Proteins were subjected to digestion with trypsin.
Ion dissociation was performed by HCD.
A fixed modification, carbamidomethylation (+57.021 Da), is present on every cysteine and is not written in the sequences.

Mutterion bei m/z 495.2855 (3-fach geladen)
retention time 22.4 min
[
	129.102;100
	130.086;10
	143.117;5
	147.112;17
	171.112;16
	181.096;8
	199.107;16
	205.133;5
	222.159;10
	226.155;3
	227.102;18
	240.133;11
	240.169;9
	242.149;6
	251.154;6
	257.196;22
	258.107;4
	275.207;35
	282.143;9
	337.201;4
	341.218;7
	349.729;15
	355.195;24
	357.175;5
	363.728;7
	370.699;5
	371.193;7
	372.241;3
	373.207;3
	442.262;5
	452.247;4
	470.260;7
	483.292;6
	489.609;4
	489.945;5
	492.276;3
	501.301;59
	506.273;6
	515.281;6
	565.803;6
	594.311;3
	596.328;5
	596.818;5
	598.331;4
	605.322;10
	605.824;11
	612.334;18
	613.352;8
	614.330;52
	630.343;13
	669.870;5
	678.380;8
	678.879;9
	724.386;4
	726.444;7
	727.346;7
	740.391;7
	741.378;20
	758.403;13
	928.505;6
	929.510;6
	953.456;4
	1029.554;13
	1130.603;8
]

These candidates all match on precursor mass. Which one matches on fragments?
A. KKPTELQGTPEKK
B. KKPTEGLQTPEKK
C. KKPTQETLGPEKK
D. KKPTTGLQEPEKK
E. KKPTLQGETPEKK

Option D: KKPTTGLQEPEKK. Matched b and y ions by option: 14 for A, 14 for B, 14 for C, 19 for D and 14 for E.

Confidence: almost certain, 99%
Fragment ions:
m/z 129.102: b2 2+
m/z 130.086: y1-NH3
m/z 143.117: internal GL-CO
m/z 147.112: y1
m/z 171.112: internal GL
m/z 181.096: internal PT-H2O
m/z 199.107: internal PT
m/z 226.155: internal KP
m/z 227.102: internal EP
m/z 240.169: b2-NH3
m/z 242.149: y4-H2O 2+
m/z 251.154: y4 2+
m/z 257.196: b2
m/z 258.107: internal QE
m/z 275.207: y2
m/z 355.195: internal PEK
m/z 357.175: internal PTTG
m/z 363.728: b7 2+
m/z 370.699: y6-H2O 2+
m/z 371.193: y6-NH3 2+
m/z 373.207: internal TTGL
m/z 470.260: internal PTTGL
m/z 483.292: y4-H2O
m/z 489.609: precursor-NH3 3+
m/z 489.945: precursor-NH3 3+ isotope
m/z 492.276: b9 2+
m/z 501.301: y4
m/z 506.273: y9-H2O 2+
m/z 515.281: y9 2+
m/z 565.803: y10 2+
m/z 605.322: b11 2+
m/z 605.824: b11 2+ isotope
m/z 612.334: y5-H2O
m/z 614.330: y11 2+
m/z 630.343: y5
m/z 669.870: y12-NH3 2+
m/z 678.380: y12 2+
m/z 678.879: y12 2+ isotope
m/z 726.444: b7
m/z 740.391: y6-H2O
m/z 741.378: y6-NH3
m/z 758.403: y6
m/z 928.505: y8
m/z 929.510: y8 isotope
m/z 1029.554: y9
m/z 1130.603: y10